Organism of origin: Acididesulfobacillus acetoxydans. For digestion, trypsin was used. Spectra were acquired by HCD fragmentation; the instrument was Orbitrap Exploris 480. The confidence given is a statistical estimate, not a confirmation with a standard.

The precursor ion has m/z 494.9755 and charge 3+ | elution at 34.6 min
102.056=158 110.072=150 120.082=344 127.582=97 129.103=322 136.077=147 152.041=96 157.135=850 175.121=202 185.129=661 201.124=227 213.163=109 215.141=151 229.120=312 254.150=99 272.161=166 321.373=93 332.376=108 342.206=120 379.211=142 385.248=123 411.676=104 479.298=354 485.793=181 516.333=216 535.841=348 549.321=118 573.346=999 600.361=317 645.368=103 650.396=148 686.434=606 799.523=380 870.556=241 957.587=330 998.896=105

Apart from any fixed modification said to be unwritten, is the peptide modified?
Negative.

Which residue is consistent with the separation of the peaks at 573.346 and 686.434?
A gap of 113.088 fits leucine or isoleucine (L/I), residue mass 113.084.

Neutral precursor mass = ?
That works out to 1481.905 Da: (m/z − 1.00728) × 3.

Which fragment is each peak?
{"175.121": "y1 +R", "516.333": "y5", "573.346": "y6 +G", "686.434": "y7 +L", "799.523": "y8 +L", "870.556": "y9 +A", "957.587": "y10 +S", "479.298": "y10++", "535.841": "y11++ +L", "600.361": "y12++ +E", "185.129": "b2 +AL", "157.135": "a2", "201.124": "LS internal", "229.120": "VE internal", "254.150": "LSA-H2O internal", "272.161": "LSA internal", "342.206": "LVE internal", "385.248": "LSAL internal", "102.056": "imm. E"}

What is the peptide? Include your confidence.
ALVELSALLGGVGKR 0.99